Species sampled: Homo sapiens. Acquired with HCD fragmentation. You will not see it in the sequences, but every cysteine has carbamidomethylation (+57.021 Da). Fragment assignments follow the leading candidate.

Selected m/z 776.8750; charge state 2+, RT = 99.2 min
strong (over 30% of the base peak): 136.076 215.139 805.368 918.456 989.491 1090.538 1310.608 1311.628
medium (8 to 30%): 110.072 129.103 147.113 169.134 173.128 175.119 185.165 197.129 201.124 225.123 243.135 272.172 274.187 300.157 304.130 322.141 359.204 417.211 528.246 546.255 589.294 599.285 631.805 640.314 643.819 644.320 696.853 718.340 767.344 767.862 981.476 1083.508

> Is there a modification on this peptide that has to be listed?
No, there is none to report.

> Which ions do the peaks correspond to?
175.12 y1 | 272.17 y2 | 359.20 y3 | 589.29 y5 | 718.34 y6 | 805.37 y7 | 918.46 y8 | 989.49 y9 | 1090.54 y10 | 243.14 b2 | 300.16 b3 | 225.12 b2-H2O | 546.26 b5-H2O | 215.14 a2 | 173.13 int LS-CO | 201.12 int LS | 304.13 int GYT-H2O | 322.14 int GYT | 136.08 imm(Y)

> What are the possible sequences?
EIGYTALSETESPR
Probability correct: 0.99

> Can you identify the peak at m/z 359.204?
The signal at m/z 359.204 is annotated y3: the last 3 residues (SPR), charge 1+.

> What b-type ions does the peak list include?
b2 and b3.